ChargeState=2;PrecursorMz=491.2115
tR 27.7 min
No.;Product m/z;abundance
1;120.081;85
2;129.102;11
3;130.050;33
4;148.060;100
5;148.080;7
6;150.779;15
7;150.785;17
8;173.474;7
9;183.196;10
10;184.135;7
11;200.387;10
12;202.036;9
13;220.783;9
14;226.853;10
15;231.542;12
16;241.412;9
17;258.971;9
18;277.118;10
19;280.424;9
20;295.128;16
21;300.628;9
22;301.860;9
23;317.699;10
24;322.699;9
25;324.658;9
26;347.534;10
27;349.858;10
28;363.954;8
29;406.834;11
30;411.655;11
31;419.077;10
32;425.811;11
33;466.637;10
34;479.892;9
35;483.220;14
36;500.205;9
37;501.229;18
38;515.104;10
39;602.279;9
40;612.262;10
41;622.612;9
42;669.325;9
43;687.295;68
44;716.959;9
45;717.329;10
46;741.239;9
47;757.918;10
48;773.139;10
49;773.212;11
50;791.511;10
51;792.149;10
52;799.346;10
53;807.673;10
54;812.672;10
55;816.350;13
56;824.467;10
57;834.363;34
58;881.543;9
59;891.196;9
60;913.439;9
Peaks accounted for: 148.060 [y1 +E] | 295.128 [y2 +F] | 501.229 [b5] | 687.295 [b7 +EG] | 834.363 [b8 +F] | 130.050 [y1-H2O] | 277.118 [y2-H2O] | 483.220 [b5-H2O] | 612.262 [b6-H2O] | 816.350 [b8-H2O] | 120.081 [imm. F]
Sequence: KADGEEGFE (probable)
PTMs: none | Formula: C41H60N10O18 | Calculated mass: 980.4087 Da | Precursor mass error: -0.3 ppm | Explained intensity: 46% | Bonds covered: 3 of 8 | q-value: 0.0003 | Organism: Chlamydomonas reinhardtii

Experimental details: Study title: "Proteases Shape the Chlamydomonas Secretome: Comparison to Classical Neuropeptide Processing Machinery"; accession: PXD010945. The sample derives from Chlamydomonas reinhardtii. Sample conditions: material: soluble secretome of mating gametes; extract: SDS-PAGE gel slice, tryptic digest. Proteolytic enzyme: trypsin. Tandem mass spectra were obtained on Orbitrap Fusion.